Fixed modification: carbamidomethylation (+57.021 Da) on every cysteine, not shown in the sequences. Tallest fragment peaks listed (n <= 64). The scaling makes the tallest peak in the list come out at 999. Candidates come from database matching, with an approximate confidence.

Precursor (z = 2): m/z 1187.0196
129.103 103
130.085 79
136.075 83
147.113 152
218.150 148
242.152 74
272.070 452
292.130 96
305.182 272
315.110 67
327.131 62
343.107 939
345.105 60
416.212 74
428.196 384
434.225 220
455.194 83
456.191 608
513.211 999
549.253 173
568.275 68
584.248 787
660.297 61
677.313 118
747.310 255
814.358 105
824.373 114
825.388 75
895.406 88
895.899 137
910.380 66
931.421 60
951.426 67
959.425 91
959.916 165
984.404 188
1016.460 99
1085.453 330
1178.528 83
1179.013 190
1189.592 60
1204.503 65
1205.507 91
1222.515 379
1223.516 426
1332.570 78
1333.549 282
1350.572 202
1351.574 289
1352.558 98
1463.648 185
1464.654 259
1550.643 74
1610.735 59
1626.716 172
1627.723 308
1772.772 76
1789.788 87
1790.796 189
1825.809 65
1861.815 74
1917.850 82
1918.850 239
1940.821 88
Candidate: CQ(-nh3)AIGAYYIQHTCFQDESAK 75% / something else 25%
Fragment annotation:
513.211,b5
343.107,b3
584.248,b6
456.191,b4
272.070,b2
1223.516,y10 M+1
428.196,a4
1222.515,y10
1085.453,y9
1627.723,y13 M+1
1351.574,y11 M+1
1333.549,y11-17
305.182,y3
1464.654,y12 M+1
747.310,b7
434.225,y4
1350.572,y11
984.404,y8
1463.648,y12
549.253,y5
1626.716,y13
147.113,y1
218.150,y2
895.899,y14^2 M+1
677.313,y6
824.373,y7
129.103,y1-18
292.130,internal-GAY
1205.507,y10-17
959.425,y16^2
895.406,y14^2
1789.788,y14
136.075,imm Y
455.194,internal-GAYY
1917.850,y16
130.085,y1-17
1332.570,y11-18
1772.772,y14-17
242.152,internal-IQ
416.212,y4-18
568.275,internal-YYIQ
315.110,a3
910.380,b8
1204.503,y10-18
327.131,internal-YY

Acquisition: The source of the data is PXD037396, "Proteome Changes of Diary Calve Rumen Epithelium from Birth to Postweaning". The specimen is from Bos taurus. Rumen epithelium ground in liquid nitrogen, lysed in urea buffer, reduced, alkylated, acetone precipitated, trypsin digested and C18 desalted. Label-free nanoLC-MS/MS on a C18 column with a Q Exactive HF, data-dependent top-40 HCD. Protease: trypsin. Acquisition details: instrument Q Exactive HF, fragmentation HCD.